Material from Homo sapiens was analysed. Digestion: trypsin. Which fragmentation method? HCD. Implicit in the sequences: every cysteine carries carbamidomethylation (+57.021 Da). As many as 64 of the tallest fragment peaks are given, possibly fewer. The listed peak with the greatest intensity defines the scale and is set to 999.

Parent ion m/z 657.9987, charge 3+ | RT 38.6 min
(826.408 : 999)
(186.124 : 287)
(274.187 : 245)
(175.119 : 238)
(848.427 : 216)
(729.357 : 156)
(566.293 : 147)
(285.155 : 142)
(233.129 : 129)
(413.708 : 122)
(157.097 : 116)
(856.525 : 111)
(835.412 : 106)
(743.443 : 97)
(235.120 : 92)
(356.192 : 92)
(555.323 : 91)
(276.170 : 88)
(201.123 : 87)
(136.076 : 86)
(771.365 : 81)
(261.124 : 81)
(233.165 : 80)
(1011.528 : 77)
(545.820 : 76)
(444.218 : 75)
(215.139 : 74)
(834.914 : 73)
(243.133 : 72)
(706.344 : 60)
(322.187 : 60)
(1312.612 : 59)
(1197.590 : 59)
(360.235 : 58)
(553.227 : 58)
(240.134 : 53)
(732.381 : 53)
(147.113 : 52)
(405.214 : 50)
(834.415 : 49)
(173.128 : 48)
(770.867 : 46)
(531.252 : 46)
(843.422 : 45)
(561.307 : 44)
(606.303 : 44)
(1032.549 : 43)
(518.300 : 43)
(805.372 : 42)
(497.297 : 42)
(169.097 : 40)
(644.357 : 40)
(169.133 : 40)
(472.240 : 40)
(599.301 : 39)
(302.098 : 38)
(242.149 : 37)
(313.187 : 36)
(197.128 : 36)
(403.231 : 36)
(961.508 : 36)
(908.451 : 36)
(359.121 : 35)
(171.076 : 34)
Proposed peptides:
* (carb)-LFKEVDGEGKPYYEVR	0.99
Modified residues: carbamylation on the N-terminus; Intensity explained: 61%; Backbone bonds with an ion: 13 of 15; Source protein: Dipeptidyl peptidase 3 (DPP3, Q9NY33); Neutral mass: 1970.974 Da; Residues whose order the peaks leave open: G7-E8, G9-K10
Identified fragments: {"y6+": 826.408, "internal GK": 186.124, "y2+": 274.187, "y1+": 175.119, "y5+": 729.357, "y4+": 566.293, "internal PY-CO": 233.129, "y6++": 413.708, "b1+": 157.097, "y14++ 13C": 835.412, "a2+": 276.170, "Y immonium": 136.076, "y13++ 13C": 771.365, "internal PY": 261.124, "y8+": 1011.528, "y14++": 834.914, "y12++": 706.344, "y11+": 1312.612, "y10+": 1197.590, "internal PYYE": 553.227, "internal FKE": 405.214, "y13++": 770.867, "b4+": 561.307, "internal KEVD": 472.240, "y10++": 599.301, "internal DGE": 302.098, "y3+": 403.231, "y15++": 908.451, "internal DGEG": 359.121}